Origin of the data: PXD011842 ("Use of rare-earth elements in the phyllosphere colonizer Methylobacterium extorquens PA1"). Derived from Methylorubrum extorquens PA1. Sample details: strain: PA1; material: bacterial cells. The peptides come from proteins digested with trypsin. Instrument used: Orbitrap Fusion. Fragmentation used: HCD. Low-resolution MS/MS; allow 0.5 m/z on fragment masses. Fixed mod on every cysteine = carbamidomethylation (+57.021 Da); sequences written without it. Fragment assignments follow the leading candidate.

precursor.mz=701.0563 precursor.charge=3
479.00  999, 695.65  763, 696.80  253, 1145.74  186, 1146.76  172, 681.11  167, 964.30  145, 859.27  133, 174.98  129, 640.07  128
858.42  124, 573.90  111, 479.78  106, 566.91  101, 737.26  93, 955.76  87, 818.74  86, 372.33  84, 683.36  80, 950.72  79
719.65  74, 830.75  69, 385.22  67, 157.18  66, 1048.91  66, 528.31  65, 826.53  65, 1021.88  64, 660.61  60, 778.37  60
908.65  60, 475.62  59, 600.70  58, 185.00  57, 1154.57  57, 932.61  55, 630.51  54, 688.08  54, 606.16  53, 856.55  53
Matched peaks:
m/z 479.00: y9(2+)
m/z 1145.74: b10
m/z 964.30: b18(2+) or y18-18(2+)
m/z 859.27: y16(2+)
m/z 174.98: y1
m/z 858.42: b16(2+)
m/z 818.74: b7
m/z 719.65: b6
m/z 157.18: y1-18
m/z 826.53: y8-17
m/z 630.51: y6
Proposed peptide: RVEYGNVIVDLGRGEGIVR
Confidence in the match: fairly confident, 90%
Modified residues: none
Chemical formula: C91H153N29O28
Calculated mass: 2100.1440 Da
Explained intensity: 39%
Bond coverage: 7 of 18
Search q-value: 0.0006
Source protein: Transcription termination/antitermination protein NusA (nusA, A0A2N9AQV6)
Residues: 150-168
Species: Methylorubrum extorquens
Precursor neutral mass: 2100.147 Da
Residues the ladder does not order: R1-E3, Y4-N6, I8-D10, L11-R13, G14-G16, I17-V18